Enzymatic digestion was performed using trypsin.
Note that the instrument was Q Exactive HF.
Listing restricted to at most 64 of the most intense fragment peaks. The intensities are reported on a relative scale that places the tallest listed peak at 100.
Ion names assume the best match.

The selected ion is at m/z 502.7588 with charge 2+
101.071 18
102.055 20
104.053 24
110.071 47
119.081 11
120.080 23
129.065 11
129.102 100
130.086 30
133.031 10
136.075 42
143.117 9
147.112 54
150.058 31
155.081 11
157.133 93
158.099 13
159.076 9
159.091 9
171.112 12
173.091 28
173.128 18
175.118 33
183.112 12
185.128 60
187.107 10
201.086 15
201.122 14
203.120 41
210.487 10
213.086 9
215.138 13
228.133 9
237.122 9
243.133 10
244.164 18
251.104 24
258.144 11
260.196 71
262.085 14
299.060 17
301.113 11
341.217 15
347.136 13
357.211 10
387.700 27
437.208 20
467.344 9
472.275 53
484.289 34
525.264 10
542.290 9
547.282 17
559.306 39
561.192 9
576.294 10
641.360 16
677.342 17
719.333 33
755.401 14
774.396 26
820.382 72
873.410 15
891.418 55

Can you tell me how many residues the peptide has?
Residues: 9.

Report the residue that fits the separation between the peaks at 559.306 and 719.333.
The gap amounts to 160.027; the matching residue is cysteine (C) with carbamidomethylation at residue mass 160.031.

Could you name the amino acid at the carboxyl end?
Lysine (K).

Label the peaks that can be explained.
- y(1)-H2O, 129.10
- a(2), 157.13
- y(7), 820.38
- y(2), 260.20
- b(2), 185.13
- y(8), 891.42
- y(1), 147.11
- y(4), 472.28
- y(5), 559.31
- y(6), 719.33
- y(1)-NH3, 130.09
- y(8)-H2O^2, 437.21
- y(8)-H2O, 873.41
- y(3)-H2O, 357.21

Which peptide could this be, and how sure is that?
IATC[+57.0215]SPDLK - 99%